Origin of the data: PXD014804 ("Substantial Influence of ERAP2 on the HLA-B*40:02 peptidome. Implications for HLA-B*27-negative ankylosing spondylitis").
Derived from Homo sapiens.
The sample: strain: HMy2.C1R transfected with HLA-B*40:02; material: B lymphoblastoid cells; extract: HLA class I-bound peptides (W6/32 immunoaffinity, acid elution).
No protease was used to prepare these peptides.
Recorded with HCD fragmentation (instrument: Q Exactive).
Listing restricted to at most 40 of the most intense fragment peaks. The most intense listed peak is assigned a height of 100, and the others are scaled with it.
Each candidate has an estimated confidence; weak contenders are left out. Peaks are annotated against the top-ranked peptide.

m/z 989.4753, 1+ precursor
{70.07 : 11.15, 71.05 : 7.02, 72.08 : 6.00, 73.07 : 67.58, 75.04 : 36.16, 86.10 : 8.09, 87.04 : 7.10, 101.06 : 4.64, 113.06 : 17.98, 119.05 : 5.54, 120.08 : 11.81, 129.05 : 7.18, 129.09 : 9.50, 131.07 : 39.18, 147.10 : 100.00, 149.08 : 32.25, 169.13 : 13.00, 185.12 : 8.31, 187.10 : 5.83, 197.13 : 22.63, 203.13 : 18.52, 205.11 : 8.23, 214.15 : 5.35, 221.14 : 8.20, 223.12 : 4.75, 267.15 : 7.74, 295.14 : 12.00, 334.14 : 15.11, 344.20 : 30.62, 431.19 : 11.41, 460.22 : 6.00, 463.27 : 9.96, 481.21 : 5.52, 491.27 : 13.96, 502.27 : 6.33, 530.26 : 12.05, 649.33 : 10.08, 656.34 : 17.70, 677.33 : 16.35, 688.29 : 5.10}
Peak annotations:
imm(P) 70.07
imm(V) 72.08
imm(F) 120.08
y2-H2O 295.14
b3 334.14
b4 431.19
y3 460.22
a5 502.27
b5 530.26
a6 649.33
y5 656.34
b6 677.33
Candidate sequences:
1. GEFPVFFF, 99%
Modified residues: none
Formula: C53H64N8O11
Explained intensity: 21%
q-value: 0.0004
Neutral mass: 988.468 Da
Residues whose order the peaks leave open: G1-F3